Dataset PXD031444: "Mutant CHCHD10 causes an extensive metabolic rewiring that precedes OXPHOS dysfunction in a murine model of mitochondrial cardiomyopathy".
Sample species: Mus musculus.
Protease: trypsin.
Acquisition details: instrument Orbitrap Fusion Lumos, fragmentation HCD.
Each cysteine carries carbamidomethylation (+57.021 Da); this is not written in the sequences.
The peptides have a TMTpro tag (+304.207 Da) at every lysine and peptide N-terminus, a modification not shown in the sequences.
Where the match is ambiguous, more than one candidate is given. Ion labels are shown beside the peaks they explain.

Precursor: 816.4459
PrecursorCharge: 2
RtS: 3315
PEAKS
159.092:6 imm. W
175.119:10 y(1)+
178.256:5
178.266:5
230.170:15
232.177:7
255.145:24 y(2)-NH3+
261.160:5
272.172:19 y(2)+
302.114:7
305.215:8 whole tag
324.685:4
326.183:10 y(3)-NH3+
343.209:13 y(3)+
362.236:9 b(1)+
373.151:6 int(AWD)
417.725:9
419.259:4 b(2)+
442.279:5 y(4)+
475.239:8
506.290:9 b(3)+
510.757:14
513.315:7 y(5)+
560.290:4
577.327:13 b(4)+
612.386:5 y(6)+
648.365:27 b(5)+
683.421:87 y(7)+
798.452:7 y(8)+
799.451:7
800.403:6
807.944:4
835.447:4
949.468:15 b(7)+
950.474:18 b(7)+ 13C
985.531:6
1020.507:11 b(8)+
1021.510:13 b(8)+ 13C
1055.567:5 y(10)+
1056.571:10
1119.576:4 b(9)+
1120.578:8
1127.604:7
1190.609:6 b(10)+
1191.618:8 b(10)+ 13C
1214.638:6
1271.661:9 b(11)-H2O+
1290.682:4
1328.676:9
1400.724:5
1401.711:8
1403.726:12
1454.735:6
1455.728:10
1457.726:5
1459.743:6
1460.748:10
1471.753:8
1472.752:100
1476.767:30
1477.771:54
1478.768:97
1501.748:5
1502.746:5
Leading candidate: GGSAAWDAVAVAPR
Posterior probability: 0.99
Theoretical neutral mass: 1630.8752 Da
Precursor mass error: +1.3 ppm
Explained intensity: 41%
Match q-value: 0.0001
Protein: PGC-1 and ERR-induced regulator in muscle protein 1 (Perm1, Q149B8)
Residues: 549-562
Order not shown by the fragments: none